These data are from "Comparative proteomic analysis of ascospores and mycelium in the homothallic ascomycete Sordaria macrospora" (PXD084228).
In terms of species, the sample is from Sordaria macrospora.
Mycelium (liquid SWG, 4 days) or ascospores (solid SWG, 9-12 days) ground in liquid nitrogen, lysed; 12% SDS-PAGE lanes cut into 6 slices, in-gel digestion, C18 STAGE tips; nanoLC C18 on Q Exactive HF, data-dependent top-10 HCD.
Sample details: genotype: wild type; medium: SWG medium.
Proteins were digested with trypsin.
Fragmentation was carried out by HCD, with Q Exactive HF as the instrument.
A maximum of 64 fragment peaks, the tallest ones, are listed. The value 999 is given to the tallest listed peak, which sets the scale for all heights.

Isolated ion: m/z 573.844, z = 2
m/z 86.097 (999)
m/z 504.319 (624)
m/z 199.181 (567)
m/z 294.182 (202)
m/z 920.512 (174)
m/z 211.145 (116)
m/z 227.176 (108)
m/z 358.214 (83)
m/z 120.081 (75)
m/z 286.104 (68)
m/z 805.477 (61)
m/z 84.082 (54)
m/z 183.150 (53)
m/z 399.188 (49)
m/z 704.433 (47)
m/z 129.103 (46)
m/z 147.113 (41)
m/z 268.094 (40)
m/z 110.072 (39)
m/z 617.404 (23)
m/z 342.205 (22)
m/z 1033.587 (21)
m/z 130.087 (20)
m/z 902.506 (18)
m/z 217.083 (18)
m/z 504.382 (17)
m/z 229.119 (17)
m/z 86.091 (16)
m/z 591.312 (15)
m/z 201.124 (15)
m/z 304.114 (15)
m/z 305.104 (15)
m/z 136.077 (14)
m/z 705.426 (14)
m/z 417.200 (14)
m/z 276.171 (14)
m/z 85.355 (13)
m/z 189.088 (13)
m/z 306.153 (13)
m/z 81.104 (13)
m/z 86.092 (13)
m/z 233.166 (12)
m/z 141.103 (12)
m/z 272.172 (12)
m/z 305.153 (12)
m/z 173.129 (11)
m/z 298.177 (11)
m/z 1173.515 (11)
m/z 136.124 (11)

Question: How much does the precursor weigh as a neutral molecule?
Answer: Applying (m/z − 1.00728) × 2 yields 1145.673 Da.

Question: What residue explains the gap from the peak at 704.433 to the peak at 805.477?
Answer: A residue mass of 101.048, that of threonine (T), matches the observed gap of 101.044.

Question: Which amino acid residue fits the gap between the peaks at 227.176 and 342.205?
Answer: gap=115.029; residue=aspartate (D); residue mass=115.027

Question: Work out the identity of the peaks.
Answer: 84.082 imm K-NH3; 86.097 imm L/I; 120.081 imm F; 129.103 y1-H2O; 130.087 y1-NH3; 147.113 y1; 173.129 SI-CO internal; 183.150 IP-CO internal; 189.088 TS internal; 199.181 a2; 201.124 SI internal; 211.145 IP internal; 217.083 DT internal; 227.176 b2; 229.119 LD internal; 276.171 y2-H2O; 286.104 DTS-H2O internal; 294.182 y2; 298.177 SIP internal; 304.114 DTS internal; 342.205 b3; 358.214 PLF internal; 417.200 LDTS internal; 504.319 y4; 617.404 y5; 704.433 y6; 805.477 y7; 902.506 y8-H2O; 920.512 y8; 1033.587 y9

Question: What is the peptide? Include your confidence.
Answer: LLDTSIPLFK
Estimated confidence: very high

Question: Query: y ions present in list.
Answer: y1, y2, y4, y5, y6, y7, y8 and y9.

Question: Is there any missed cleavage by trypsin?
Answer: Missed sites: 0.